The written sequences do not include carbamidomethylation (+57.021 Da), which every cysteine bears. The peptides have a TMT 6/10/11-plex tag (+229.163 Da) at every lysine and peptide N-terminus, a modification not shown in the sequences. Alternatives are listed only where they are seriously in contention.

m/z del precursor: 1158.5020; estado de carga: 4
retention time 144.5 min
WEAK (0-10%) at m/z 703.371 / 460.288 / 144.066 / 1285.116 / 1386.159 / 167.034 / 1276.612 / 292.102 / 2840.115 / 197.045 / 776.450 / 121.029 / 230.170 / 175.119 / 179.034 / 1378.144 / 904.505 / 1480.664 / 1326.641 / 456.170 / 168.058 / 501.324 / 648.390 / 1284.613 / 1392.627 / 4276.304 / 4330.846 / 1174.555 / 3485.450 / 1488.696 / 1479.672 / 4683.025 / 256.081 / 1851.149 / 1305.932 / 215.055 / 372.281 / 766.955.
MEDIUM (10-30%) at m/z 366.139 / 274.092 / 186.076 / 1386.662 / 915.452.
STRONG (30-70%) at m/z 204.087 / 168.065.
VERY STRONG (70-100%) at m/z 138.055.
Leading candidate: GLTFQQNASSMCVPDQDTAIR carrying about 2061 Da of N-glycan of unsettled composition, taking the precursor as the M+2 isotope peak, 0.90
Precursor neutral mass: 4629.979 Da
Labelled peaks:
175.119	y1
460.288	y4
703.371	y6
915.452	y8
1174.555	y10
1392.627	y12
1479.672	y13
501.324	b3
648.390	b4
776.450	b5
904.505	b6
372.281	a2
138.055	HexNAc fragment oxonium
144.066	HexNAc fragment oxonium
168.065	HexNAc-2H2O oxonium
186.076	HexNAc-H2O oxonium
204.087	HexNAc oxonium
366.139	HexHexNAc oxonium
1284.613	Y0++
1386.159	Y1++
456.170	internal PDQD
230.170	cleaved tag
1386.662	Y1++ 13C
1480.664	y13 13C

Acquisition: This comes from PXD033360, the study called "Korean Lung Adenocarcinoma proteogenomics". This sample is of Homo sapiens origin. Sample details: material: lung tissue; clinical group: never-smoker lung adenocarcinoma without EGFR or ALK alteration; extract: tryptic peptides, high-pH reversed-phase fraction, global proteome; fraction: 6. Proteolysis was carried out with trypsin. Instrument: Q Exactive (fragmentation by HCD).